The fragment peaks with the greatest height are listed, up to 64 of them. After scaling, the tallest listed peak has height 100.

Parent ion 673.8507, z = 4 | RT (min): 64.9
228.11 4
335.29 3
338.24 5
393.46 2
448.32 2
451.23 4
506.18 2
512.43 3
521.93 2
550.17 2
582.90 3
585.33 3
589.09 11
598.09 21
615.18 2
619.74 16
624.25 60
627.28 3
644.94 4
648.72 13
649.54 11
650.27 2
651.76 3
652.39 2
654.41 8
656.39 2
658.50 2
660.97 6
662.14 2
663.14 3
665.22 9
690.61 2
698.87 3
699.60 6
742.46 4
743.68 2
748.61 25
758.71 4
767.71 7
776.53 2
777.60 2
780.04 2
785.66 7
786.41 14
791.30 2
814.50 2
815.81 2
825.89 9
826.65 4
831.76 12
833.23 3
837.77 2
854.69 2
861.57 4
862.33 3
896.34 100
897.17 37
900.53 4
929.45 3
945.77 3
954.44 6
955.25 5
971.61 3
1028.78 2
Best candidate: VTHLSLYDVMHTPGVAADLSHISTK - high
Calculated monoisotopic mass: 2691.3690 Da
Error: +1.7 ppm
Matched intensity: 18%
Cleavages seen: 13 of 24
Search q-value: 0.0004
Measured neutral mass: 2691.374 Da
Stretches of unproven order: V1-T2, S5-D8, M10-H11, P13-G14, D18-S20, H21-I22, S23-K25
Ions assigned:
| m/z | ion |
|---|---|
| 335.29 | y3 |
| 338.24 | b3 |
| 451.23 | b4 |
| 585.33 | y5 |
| 589.09 | y17+++ |
| 648.72 | y13++ |
| 654.41 | y6-H2O |
| 698.87 | y14++ |
| 776.53 | b14++ |
| 825.89 | b15++ |
| 831.76 | y23+++ |
| 833.23 | y16++ |
| 861.57 | b16++ |
| 900.53 | y8 |
| 929.45 | b8 |
| 971.61 | y9 |

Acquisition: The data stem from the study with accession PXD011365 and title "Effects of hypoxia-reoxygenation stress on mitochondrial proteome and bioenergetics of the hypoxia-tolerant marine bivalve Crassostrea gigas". The material is from Magallana gigas. Conditions of this sample: material: gill mitochondria. For digestion, trypsin was used. MS/MS fragmentation: CID. Fragments were measured at unit resolution, so match them within 0.5 m/z.